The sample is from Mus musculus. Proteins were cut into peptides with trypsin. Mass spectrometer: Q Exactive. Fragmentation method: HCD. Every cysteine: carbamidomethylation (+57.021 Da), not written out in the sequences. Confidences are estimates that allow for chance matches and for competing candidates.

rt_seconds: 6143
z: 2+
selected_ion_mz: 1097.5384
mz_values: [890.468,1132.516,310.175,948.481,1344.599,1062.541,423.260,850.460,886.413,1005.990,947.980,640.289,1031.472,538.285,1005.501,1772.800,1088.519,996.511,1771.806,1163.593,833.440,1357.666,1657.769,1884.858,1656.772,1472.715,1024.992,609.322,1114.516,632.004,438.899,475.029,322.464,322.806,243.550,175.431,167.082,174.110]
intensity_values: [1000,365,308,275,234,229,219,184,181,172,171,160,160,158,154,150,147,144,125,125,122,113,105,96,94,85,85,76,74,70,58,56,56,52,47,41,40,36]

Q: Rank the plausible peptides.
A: SPDDPSRYITPDQLADLYK, 99%

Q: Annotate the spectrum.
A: b2-18 (167.08); y2 (310.18); y3 (423.26); y4 (538.29); y5 (609.32); internal-PDQLAD (640.29); y7-17 (833.44); y7 (850.46); b16(2+) (886.41); y15(2+) (890.47); y16(2+) (947.98); y8-17 (948.48); y17(2+) (1005.50); b9 (1031.47); y9 (1062.54); precursor-18(2+) (1088.52); b10-18 (1114.52); b10 (1132.52); y10 (1163.59); b12 (1344.60); b15 (1656.77); b15 isotope (1657.77); b16 (1771.81); b16 isotope (1772.80)